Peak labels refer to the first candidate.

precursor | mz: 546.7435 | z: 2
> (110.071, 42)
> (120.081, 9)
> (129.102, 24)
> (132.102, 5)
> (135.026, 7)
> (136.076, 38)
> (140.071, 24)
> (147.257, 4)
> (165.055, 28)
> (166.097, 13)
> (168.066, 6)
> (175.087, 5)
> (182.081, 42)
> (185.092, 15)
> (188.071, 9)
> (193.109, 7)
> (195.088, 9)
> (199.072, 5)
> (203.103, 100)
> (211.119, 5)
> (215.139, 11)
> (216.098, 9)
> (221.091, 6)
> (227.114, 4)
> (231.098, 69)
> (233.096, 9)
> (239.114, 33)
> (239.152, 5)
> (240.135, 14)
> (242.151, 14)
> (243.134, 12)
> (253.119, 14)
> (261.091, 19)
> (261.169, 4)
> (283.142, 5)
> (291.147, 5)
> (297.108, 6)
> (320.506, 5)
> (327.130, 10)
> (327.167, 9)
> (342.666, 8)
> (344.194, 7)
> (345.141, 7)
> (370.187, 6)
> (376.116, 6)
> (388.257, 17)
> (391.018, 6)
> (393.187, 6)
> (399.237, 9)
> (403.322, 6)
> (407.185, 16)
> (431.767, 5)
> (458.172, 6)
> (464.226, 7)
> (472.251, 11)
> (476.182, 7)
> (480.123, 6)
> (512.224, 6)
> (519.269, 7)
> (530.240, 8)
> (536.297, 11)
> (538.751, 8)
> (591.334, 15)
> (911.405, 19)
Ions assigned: 110.071 is imm. H, 136.076 is imm. Y, 182.081 is y1, 215.139 is a2, 243.134 is b2, 297.108 is y2, 376.116 is int. MED, 399.237 is b3, 519.269 is b4-NH3, 536.297 is b4, 911.405 is b7
Candidate peptides:
1. LERHMEDY | confident
Calculated monoisotopic mass: 1091.4706 Da | Bonds covered: 5 of 7 | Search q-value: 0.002 | Order taken from the database: L1-E2, M5-E6

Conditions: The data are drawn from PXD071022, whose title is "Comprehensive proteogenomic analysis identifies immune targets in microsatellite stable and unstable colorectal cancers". The sample material stems from Homo sapiens. Experimental condition: material: primary tumor tissue (large intestine); clinical group: colorectal adenocarcinoma; extract: HLA class I peptides (W6/32 immunoprecipitation). No protease digestion was performed before the peptides were measured. The measurements were made on Orbitrap Ascend.